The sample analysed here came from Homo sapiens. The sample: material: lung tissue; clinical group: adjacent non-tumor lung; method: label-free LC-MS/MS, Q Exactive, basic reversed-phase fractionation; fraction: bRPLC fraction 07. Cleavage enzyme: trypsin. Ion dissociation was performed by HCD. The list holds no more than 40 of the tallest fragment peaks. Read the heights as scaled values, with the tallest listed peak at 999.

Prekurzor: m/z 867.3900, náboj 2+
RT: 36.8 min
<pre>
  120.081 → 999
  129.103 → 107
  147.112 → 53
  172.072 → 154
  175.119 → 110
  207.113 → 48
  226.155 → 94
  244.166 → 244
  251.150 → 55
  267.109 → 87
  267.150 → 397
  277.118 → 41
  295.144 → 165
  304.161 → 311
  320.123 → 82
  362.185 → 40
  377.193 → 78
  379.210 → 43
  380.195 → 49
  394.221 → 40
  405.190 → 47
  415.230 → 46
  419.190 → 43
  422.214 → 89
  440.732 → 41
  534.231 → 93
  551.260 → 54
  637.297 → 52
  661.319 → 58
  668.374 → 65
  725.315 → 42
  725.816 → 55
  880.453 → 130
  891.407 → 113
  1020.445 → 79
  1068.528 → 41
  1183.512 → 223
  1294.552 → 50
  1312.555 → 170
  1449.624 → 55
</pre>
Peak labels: 175.119: y1 +R, 304.161: y2 +E, 419.190: y3 +D, 661.319: y5 +LE, 891.407: y7 +TE, 1020.445: y8 +E, 1183.512: y9 +Y, 1312.555: y10 +E, 1449.624: y11 +H, 725.315: y11²⁺, 172.072: b1 +[Carbamyl]-Q, 422.214: b3 +LH, 551.260: b4 +E, 1294.552: y10-H2O, 267.150: b2-H2O, 405.190: b3-NH3, 534.231: b4-NH3, 394.221: a3, 251.150: internal-LH, 267.109: internal-HE, 362.185: internal-LHE-H2O, 380.195: internal-LHE, 725.816: y11²⁺ iso1
Likeliest peptide: [Carbamyl]-QLHEYETELEDER - 0.90
PTMs: carbamylation on the N-terminus
Bond coverage: 10 of 12
Observed mass: 1732.765 Da